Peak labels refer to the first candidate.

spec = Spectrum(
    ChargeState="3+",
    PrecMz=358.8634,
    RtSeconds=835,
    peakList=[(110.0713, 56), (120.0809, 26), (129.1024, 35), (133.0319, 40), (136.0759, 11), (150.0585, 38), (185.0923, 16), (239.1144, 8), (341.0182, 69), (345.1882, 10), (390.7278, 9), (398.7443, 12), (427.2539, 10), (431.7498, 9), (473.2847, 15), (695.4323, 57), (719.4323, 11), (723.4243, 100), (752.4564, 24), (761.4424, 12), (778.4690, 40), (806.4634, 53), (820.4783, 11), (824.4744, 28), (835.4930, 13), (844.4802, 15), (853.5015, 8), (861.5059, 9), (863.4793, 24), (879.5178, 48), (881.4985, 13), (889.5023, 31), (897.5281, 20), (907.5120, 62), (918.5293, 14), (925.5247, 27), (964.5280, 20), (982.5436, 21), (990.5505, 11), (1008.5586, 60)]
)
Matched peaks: 110.0713 -> imm. H, 150.0585 -> y(1), 345.1882 -> b(3), 473.2847 -> b(4), 695.4323 -> a(6), 723.4243 -> b(6), 806.4634 -> b(7)-H2O, 824.4744 -> b(7), 897.5281 -> a(8), 907.5120 -> b(8)-H2O, 925.5247 -> b(8)
First choice: STRKIHTTM [near certain, 99%]
Modifications: none
Calculated monoisotopic mass: 1073.5652 Da
Mass error: +3.0 ppm
Explained intensity: 43%
Backbone bonds with an ion: 5 of 8
Organism: Homo sapiens
Measured neutral mass: 1073.568 Da
Residues the ladder does not order: S1-R3, I5-H6

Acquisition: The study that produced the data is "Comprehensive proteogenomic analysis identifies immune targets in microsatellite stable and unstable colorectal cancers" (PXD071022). The specimen is from Homo sapiens. Sample conditions: material: primary tumor tissue (colon); clinical group: colorectal adenocarcinoma; extract: HLA class I peptides (W6/32 immunoprecipitation). No protease digestion was performed before the peptides were measured. Run on Orbitrap Ascend.